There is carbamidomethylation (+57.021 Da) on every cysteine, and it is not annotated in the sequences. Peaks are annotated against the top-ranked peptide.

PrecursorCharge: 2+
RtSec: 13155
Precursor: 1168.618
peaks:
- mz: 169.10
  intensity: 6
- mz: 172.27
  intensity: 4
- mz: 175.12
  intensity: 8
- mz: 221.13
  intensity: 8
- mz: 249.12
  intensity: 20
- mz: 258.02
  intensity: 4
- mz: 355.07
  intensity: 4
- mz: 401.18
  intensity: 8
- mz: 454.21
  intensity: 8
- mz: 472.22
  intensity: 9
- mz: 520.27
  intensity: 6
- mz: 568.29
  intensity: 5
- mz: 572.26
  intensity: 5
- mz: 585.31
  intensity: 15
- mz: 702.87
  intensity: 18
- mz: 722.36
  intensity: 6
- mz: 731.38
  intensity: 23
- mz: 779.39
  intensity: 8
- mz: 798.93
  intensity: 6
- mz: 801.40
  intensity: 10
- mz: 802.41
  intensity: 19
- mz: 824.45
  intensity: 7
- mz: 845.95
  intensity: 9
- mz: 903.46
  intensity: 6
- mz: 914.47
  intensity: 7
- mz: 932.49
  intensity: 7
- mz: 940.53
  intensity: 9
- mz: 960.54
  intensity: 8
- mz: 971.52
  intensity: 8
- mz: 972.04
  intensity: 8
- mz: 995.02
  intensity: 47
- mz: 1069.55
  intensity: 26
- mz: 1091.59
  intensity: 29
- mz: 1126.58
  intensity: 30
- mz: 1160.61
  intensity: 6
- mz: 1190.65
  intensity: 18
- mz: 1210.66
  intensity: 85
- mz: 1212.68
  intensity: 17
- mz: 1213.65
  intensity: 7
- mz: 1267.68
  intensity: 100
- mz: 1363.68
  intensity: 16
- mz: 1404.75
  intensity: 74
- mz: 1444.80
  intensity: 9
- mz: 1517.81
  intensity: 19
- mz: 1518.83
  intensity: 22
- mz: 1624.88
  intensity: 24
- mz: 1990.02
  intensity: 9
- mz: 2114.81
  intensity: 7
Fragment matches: 1267.68 [y(12)+], 1210.66 [y(11)+], 1404.75 [y(13)+], 995.02 [y(19)++], 1126.58 [b(11)+], 1069.55 [b(10)+], 731.38 [y(6)+], 1518.83 [y(14)+ M+1], 249.12 [b(2)+], 1517.81 [y(14)+], 802.41 [y(7)+], 702.87 [y(13)++], 585.31 [int PAMTAI], 801.40 [b(8)-H2O+], 472.22 [int PAMTA], 401.18 [int PAMT], 175.12 [y(1)+], 221.13 [a(2)+], 914.47 [b(9)-H2O+], 932.49 [b(9)+], 903.46 [y(8)+], 169.10 [int PA]
Top hit: TFVPAMTAIHGPPITAPVVCTR
Assignment confidence: 90%
Modified residues: only the fixed ones
Chemical formula: C105H170N28O28S2
Share of listed intensity explained: 69%
Backbone bonds with an ion: 10 of 21
Protein match: Mediator of RNA polymerase II transcription subunit 15 (MED15, Q96RN5)
Location: 641-662
Organism: Homo sapiens
Observed mass: 2335.221 Da

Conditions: The sample analysed here came from Homo sapiens. Conditions of this sample: strain: K562; treatment: none (nuclear proteome); extract: nuclear extract, FASP digest; method: label-free, SAX fractionation; fraction: SAX pH 8. Enzyme: trypsin. Fragment ions were generated by HCD.